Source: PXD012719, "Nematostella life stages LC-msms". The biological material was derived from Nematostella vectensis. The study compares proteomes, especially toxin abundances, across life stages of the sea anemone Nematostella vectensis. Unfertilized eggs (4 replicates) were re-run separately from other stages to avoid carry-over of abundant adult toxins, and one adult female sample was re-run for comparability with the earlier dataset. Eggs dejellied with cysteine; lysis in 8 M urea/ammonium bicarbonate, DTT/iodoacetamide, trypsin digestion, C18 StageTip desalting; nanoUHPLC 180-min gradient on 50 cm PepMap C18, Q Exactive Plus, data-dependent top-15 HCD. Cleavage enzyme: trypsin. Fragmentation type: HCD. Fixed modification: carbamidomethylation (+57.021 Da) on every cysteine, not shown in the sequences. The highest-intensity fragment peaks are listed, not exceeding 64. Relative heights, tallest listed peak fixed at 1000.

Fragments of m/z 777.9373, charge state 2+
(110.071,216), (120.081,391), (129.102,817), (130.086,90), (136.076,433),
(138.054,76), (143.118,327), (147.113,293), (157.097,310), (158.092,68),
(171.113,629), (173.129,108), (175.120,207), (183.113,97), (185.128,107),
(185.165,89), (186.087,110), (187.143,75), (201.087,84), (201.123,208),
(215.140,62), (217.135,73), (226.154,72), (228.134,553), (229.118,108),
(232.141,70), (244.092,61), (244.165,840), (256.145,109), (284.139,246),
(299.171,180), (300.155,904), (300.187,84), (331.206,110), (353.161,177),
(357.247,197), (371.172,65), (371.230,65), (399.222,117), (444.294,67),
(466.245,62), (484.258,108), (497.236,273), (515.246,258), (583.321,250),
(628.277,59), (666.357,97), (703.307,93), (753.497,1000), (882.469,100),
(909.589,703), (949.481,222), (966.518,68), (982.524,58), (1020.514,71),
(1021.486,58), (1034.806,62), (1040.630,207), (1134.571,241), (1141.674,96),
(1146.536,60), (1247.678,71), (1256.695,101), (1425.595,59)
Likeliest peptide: [Carbamyl]-LAADTMGVPLVIVGR
Confidence: fairly confident
Modified residues: carbamylation on the N-terminus
Mass error: +0.1 ppm
Explained intensity: 39%
Protein: isocitrate lyase (NEMVEDRAFT_v1g179675, A7RM89)
Position in protein: 203-217
Annotation:
175.120 y1
232.141 y2
331.206 y3
444.294 y4
753.497 y7
909.589 y9
1040.630 y10
1141.674 y11
1256.695 y12
157.097 b1
228.134 b2
299.171 b3
515.246 b5
703.307 b7
158.092 y1-NH3
497.236 b5-H2O
628.277 b6-H2O
129.102 a1